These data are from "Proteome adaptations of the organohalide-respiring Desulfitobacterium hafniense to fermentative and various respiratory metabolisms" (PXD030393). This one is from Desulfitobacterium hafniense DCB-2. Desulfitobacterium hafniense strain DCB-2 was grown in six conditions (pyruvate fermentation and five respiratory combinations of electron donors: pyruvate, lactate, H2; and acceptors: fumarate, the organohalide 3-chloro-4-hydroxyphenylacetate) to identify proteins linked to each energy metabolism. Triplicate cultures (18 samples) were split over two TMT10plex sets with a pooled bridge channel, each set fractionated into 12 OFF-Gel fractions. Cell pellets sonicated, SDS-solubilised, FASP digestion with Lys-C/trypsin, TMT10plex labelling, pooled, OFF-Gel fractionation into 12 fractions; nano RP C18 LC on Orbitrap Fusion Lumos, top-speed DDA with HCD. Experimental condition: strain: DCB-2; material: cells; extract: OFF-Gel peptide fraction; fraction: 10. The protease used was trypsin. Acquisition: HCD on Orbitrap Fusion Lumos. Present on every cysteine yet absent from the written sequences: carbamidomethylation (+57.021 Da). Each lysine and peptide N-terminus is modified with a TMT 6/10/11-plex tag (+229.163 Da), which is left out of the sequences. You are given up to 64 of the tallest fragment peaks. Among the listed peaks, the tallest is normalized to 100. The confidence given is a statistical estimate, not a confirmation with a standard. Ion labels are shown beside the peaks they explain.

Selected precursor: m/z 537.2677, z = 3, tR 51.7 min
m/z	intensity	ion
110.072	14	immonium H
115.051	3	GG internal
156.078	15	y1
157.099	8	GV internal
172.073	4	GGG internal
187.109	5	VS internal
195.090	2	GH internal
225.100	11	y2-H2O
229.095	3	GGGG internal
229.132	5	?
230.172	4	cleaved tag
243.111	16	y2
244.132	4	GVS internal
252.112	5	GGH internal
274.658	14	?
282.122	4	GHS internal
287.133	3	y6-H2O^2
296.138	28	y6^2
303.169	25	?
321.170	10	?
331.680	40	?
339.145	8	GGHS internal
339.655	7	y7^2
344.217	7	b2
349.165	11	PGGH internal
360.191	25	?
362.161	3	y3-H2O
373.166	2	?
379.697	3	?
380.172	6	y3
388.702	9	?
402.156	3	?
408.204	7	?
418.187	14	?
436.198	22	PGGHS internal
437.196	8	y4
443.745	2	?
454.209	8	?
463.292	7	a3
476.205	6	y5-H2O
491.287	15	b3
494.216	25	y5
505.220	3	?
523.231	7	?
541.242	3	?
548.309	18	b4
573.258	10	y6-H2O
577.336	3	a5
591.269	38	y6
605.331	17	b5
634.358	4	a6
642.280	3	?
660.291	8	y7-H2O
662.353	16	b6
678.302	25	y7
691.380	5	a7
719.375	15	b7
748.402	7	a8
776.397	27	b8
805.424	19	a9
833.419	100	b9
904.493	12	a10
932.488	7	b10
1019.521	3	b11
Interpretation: GGFGGGGGGVSPGGHSH
Estimated confidence: 0.99
Modified residues: only the fixed ones
Formula: C65[13C]4H101N22[15N]O22
Calculated mass: 1608.7596 Da
Share of listed intensity explained: 76%
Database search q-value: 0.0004
Organism: Desulfitobacterium hafniense
Precursor neutral mass: 1608.781 Da